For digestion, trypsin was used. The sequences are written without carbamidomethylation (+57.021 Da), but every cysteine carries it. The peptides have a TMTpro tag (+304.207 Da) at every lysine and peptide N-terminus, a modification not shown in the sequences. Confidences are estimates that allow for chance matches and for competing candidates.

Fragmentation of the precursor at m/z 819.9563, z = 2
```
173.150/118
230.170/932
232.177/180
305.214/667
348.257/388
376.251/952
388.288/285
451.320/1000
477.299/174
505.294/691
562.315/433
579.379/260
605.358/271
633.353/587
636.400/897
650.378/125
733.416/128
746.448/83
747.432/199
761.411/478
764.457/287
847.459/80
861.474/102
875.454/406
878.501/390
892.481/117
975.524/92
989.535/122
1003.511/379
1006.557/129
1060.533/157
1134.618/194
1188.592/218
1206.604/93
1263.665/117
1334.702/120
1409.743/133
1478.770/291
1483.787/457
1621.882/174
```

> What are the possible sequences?
AEGAQNQGQK (prob. 99%)

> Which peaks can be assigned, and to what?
{"intact tag": 305.214, "a1+": 348.257, "b1+": 376.251, "y1+": 451.320, "a2+": 477.299, "b2+": 505.294, "b3+": 562.315, "y2+": 579.379, "a4+": 605.358, "b4+": 633.353, "y3+": 636.400, "a5+": 733.416, "y4-H2O+": 746.448, "y4-NH3+": 747.432, "b5+": 761.411, "y4+": 764.457, "a6+": 847.459, "y5-NH3+": 861.474, "b6+": 875.454, "y5+": 878.501, "y6-NH3+": 989.535, "b7+": 1003.511, "y6+": 1006.557, "b8+": 1060.533, "y8+": 1134.618, "b9+": 1188.592, "y9+": 1263.665}